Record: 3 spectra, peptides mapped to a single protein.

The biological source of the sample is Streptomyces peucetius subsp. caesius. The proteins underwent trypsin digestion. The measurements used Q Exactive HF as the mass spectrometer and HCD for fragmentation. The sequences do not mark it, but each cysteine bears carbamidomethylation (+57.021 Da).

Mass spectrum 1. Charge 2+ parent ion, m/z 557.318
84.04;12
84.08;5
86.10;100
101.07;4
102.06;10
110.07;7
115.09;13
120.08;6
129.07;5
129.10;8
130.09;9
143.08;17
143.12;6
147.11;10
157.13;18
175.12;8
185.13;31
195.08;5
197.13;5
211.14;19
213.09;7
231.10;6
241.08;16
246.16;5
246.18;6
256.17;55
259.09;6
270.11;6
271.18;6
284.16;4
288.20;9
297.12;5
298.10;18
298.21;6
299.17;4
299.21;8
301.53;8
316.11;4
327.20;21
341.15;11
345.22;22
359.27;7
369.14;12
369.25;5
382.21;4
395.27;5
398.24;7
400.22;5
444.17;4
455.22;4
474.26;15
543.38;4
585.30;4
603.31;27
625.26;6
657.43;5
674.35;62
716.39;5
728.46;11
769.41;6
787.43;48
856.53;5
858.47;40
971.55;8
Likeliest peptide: AALALAEEVRA (confidence 99%)
Identified fragments: 246.16 [y2] | 345.22 [y3] | 474.26 [y4] | 603.31 [y5] | 674.35 [y6] | 787.43 [y7] | 858.47 [y8] | 971.55 [y9] | 143.08 [b2] | 256.17 [b3] | 327.20 [b4] | 769.41 [b8] | 585.30 [y5-H2O] | 115.09 [a2] | 299.21 [a4] | 157.13 [internal-AL-CO] | 185.13 [internal-AL] | 231.10 [internal-EE-CO] | 241.08 [internal-EE-H2O] | 259.09 [internal-EE] | 298.21 [internal-LAL] | 369.25 [internal-ALAL] | 84.04 [imm E-H2O] | 86.10 [imm L/I] | 102.06 [imm E]

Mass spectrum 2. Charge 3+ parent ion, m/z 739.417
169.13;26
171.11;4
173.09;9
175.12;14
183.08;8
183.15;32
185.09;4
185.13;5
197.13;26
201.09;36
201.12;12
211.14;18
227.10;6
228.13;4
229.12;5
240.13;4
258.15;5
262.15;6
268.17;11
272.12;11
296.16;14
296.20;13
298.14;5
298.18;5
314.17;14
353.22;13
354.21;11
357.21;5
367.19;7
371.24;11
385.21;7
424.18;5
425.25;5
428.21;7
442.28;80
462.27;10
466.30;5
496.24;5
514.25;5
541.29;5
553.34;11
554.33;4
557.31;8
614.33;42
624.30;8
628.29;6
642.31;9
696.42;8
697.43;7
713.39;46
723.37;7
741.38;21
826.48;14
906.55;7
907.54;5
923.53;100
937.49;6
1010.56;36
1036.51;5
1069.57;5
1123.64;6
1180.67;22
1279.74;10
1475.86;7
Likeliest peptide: EAIAEAGVPVVGLSPIVGDAPVR (confidence 99%)
Identified fragments: 175.12 [y1] | 371.24 [y3] | 442.28 [y4] | 557.31 [y5] | 614.33 [y6] | 713.39 [y7] | 826.48 [y8] | 923.53 [y9] | 462.27 [y9++] | 1010.56 [y10] | 1123.64 [y11] | 1180.67 [y12] | 1279.74 [y13] | 1475.86 [y15] | 201.09 [b2] | 314.17 [b3] | 385.21 [b4] | 514.25 [b5] | 642.31 [b7] | 741.38 [b8] | 937.49 [b10] | 354.21 [y3-NH3] | 425.25 [y4-NH3] | 183.08 [b2-H2O] | 296.16 [b3-H2O] | 496.24 [b5-H2O] | 624.30 [b7-H2O] | 723.37 [b8-H2O] | 173.09 [a2] | 357.21 [a4] | 169.13 [internal-VP-CO] | 171.11 [internal-GL] | 183.15 [internal-PI-CO] | 185.09 [internal-SP] | 185.13 [internal-AI] | 197.13 [internal-VP] | 201.12 [internal-LS] | 211.14 [internal-PI] | 228.13 [internal-AGV] | 240.13 [internal-GLS-H2O] | 258.15 [internal-GLS] | 268.17 [internal-APV] | 272.12 [internal-AEA] | 296.20 [internal-VPV] | 298.18 [internal-LSP] | 353.22 [internal-GVPV] | 466.30 [internal-PVVGL] | 553.34 [internal-PVVGLS]

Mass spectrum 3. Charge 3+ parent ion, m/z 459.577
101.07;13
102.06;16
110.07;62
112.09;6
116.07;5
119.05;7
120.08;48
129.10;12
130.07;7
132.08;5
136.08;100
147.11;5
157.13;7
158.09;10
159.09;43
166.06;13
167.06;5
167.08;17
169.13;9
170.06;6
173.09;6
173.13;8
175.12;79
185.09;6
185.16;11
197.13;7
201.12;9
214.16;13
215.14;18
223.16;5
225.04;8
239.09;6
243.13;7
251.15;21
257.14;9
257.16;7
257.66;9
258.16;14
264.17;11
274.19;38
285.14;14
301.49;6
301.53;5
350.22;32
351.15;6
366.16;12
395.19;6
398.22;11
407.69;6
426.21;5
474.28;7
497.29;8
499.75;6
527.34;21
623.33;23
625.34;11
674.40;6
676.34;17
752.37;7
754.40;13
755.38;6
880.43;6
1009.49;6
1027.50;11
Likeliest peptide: VIHFQEYWVR (confidence 99%)
Identified fragments: 175.12 [y1] | 274.19 [y2] | 623.33 [y4] | 752.37 [y5] | 880.43 [y6] | 1027.50 [y7] | 350.22 [b3] | 497.29 [b4] | 625.34 [b5] | 754.40 [b6] | 158.09 [y1-NH3] | 257.16 [y2-NH3] | 1009.49 [y7-H2O] | 185.16 [a2] | 223.16 [internal-IH-CO] | 251.15 [internal-IH] | 257.14 [internal-HF-CO] | 285.14 [internal-HF] | 398.22 [internal-IHF] | 101.07 [imm Q] | 102.06 [imm E] | 110.07 [imm H] | 112.09 [imm R-NH3] | 120.08 [imm F] | 136.08 [imm Y] | 159.09 [imm W]

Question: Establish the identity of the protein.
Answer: Phosphoenolpyruvate transferase (cofD, A0ABY6I6A1).

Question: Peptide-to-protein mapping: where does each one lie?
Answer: VIHFQEYWVR (151-160), EAIAEAGVPVVGLSPIVGDAPVR (216-238), AALALAEEVRA (308-318).

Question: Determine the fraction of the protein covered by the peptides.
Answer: 14%, that is 44 of 318 residues.